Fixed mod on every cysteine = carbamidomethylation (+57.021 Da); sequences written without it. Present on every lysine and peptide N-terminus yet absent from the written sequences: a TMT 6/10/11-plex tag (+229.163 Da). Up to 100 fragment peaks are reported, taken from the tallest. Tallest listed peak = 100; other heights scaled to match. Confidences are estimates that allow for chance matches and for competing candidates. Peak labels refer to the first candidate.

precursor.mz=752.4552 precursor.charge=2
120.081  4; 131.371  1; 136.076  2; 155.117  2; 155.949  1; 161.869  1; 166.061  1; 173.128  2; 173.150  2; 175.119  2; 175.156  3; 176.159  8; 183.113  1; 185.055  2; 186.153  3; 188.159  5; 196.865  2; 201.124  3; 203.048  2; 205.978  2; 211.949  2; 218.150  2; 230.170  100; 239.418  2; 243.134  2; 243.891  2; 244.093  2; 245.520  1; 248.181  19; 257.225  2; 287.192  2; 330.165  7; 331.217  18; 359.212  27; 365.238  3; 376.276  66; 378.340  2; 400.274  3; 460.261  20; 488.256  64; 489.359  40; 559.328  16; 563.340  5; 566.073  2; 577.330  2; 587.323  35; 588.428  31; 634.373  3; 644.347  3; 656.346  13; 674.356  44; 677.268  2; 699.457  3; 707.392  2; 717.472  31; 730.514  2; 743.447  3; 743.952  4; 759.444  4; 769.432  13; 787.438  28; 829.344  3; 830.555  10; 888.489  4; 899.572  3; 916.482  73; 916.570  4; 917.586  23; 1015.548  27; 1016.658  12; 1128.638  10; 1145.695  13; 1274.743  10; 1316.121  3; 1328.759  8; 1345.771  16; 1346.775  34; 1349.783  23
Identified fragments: {"173.128": "internal-SI-CO", "183.113": "internal-SI-H2O", "201.124": "internal-SI", "230.170": "cleaved tag", "243.134": "internal-IE", "330.165": "internal-SIE", "331.217": "a1", "359.212": "b1", "376.276": "y1", "460.261": "a2", "488.256": "b2", "489.359": "y2", "559.328": "a3", "587.323": "b3", "588.428": "y3", "656.346": "b4-H2O", "674.356": "b4", "699.457": "y4-H2O", "717.472": "y4", "743.447": "precursor-H2O^2", "743.952": "precursor-H2O^2 M+1", "759.444": "a5", "769.432": "b5-H2O", "787.438": "b5", "830.555": "y5", "888.489": "a6", "899.572": "y6-H2O", "916.482": "b6", "917.586": "y6", "1015.548": "b7", "1016.658": "y7", "1128.638": "b8", "1145.695": "y8"}
Candidate: EEVSIEVLK (prob. 99%)
Modifications: only the fixed ones; Monoisotopic mass: 1502.8962 Da; Precursor mass error: -0.2 ppm; Intensity explained: 79%; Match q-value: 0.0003; From protein: Nuclear pore complex protein Nup107 (NUP107, P57740); Protein's organism: Homo sapiens; Neutral mass: 1502.896 Da; Order not shown by the fragments: none

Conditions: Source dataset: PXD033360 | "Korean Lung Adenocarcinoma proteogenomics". Source organism: Homo sapiens. Sample conditions: material: lung tissue; clinical group: never-smoker lung adenocarcinoma without EGFR or ALK alteration; extract: tryptic peptides, high-pH reversed-phase fraction, global proteome; fraction: 5. Cleavage enzyme: trypsin. The mass spectrometer used was Q Exactive, with HCD as the fragmentation method.